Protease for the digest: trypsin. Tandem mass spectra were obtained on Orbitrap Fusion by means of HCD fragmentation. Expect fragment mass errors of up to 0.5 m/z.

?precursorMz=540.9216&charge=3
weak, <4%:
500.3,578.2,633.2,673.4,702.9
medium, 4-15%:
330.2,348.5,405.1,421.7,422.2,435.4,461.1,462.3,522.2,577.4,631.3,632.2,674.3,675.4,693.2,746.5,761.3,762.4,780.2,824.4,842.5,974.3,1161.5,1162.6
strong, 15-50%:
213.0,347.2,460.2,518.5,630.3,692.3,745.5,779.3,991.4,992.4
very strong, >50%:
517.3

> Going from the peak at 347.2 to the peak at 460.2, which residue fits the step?
A difference of 113.0 is observed; it matches leucine or isoleucine (L/I), residue mass 113.1.

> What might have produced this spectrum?
KEFGDDSPDLGLGDR (99%)

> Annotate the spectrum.
347.2 [y3 +GDR] | 460.2 [y4 +L] | 517.3 [y5 +G] | 630.3 [y6 +L] | 745.5 [y7 +D] | 842.5 [y8 +P] | 421.7 [y8(2+)] | 405.1 [b3 +KEF] | 577.4 [b5 +GD] | 692.3 [b6 +D] | 779.3 [b7 +S] | 991.4 [b9 +PD] | 1161.5 [b11 +LG] | 330.2 [y3-NH3] | 500.3 [y5-NH3] | 824.4 [y8-H2O] | 673.4 [y13-H2O(2+)] | 674.3 [b6-H2O] | 761.3 [b7-H2O] | 578.2 [b5+i] | 631.3 [y6+i] | 693.2 [b6+i] | 746.5 [y7+i] | 780.2 [b7+i] | 992.4 [b9+i] | 1162.6 [b11+i]

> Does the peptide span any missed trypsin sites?
The chain stayed uncut after K1, which makes 1.